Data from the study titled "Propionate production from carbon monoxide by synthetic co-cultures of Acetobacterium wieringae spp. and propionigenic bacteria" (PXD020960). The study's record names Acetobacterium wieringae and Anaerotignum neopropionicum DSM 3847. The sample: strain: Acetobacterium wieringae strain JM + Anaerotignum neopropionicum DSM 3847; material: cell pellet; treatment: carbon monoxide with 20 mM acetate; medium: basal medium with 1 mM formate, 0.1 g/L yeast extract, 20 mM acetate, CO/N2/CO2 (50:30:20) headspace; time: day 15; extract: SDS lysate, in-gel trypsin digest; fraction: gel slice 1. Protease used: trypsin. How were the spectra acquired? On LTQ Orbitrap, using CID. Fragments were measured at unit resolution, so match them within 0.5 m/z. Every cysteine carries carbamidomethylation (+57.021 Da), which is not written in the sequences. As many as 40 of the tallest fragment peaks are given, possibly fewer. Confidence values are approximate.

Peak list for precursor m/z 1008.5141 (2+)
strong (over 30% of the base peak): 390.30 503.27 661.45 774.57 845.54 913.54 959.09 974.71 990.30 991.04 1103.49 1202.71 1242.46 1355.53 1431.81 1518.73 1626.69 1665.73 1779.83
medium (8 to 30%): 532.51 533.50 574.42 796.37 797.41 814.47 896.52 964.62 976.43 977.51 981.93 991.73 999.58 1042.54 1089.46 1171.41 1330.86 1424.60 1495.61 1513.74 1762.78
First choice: VHNFSTQVEEALSAITNR
Posterior probability: 99%
Competing matches: none
Modified residues: none
Calculated monoisotopic mass: 2015.0072 Da
Intensity explained: 86%
Bond coverage: 15 of 17
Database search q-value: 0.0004
Protein: Ferrous iron transport protein B (feoB_2, A0A136WCM2)
Location: 169-186
Protein's organism: Anaerotignum neopropionicum
Precursor neutral mass: 2015.014 Da
Order not fixed by the main ion series: T16-R18
Identified fragments:
390.30,y3
503.27,y4
574.42,y5
661.45,y6
774.57,y7
796.37,b7-H2O
814.47,b7
845.54,y8
896.52,b8-NH3
913.54,b8
959.09,y17²⁺
974.71,y9
999.58,parent-H2O²⁺
1042.54,b9
1103.49,y10
1171.41,b10
1202.71,y11
1242.46,b11
1330.86,y12
1355.53,b12
1424.60,b13-H2O
1431.81,y13
1495.61,b14-H2O
1513.74,b14
1518.73,y14
1626.69,b15
1665.73,y15
1762.78,y16-NH3
1779.83,y16